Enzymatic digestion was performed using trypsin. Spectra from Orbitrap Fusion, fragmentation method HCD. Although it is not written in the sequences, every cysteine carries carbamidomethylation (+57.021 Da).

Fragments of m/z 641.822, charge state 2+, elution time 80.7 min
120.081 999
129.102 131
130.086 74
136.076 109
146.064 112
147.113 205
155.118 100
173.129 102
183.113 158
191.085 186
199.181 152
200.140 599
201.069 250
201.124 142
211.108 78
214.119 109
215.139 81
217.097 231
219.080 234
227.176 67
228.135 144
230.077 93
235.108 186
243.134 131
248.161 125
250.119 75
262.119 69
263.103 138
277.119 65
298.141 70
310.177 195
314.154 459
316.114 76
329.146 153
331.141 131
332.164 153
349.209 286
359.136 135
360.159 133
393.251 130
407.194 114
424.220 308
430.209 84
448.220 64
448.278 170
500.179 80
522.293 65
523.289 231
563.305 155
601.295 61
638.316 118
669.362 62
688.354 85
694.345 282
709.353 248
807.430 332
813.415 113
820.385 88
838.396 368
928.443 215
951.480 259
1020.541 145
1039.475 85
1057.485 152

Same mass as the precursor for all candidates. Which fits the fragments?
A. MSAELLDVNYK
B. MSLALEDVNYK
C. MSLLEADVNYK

Choose C, MSLLEADVNYK.

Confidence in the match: confident
Interpreted peaks:
- 147.113: y1
- 310.177: y2
- 424.220: y3
- 523.289: y4
- 638.316: y5
- 709.353: y6
- 838.396: y7
- 951.480: y8
- 219.080: b2
- 332.164: b3
- 129.102: y1-H2O
- 130.086: y1-NH3
- 407.194: y3-NH3
- 820.385: y7-H2O
- 201.069: b2-H2O
- 314.154: b3-H2O
- 191.085: a2
- 316.114: internal EAD
- 329.146: internal DVN
- 136.076: Imm-Y
Apparently also in the isolation window: FNGGVIMDVTTK, charge 2, m/z 641.33; its peaks: y2 248.161, b2 262.119, y3 349.209, y4 448.278, y5 563.305, y6 694.345, y7 807.430, y10 1020.541